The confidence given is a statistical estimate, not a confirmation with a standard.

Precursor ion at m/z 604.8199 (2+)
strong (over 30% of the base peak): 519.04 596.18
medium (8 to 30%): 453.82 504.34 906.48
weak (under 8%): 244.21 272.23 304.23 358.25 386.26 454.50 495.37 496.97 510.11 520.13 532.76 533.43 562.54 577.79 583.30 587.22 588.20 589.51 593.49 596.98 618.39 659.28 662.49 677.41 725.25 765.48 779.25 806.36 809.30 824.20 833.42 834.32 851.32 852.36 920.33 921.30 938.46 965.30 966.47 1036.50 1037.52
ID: ATPSSFFINPK
Chance of being right: 99%
Other possibilities: none found
Intensity explained: 38%
Bond coverage: 3 of 10
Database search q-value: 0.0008
Precursor neutral mass: 1207.625 Da
Order taken from the database: A1-T2, P3-I8, P10-K11
Peak identities:
- 358.25: y3+
- 519.04: y9++
- 833.42: b8-H2O+
- 851.32: b8+
- 965.30: b9+
- 966.47: b9+ isotope
- 1036.50: y9+
- 1037.52: y9+ isotope

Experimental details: The study covers Bathymodiolus thermophilus and Bathymodiolus azoricus. Protease used: trypsin. The fragment scans are low resolution (about ±0.5 m/z).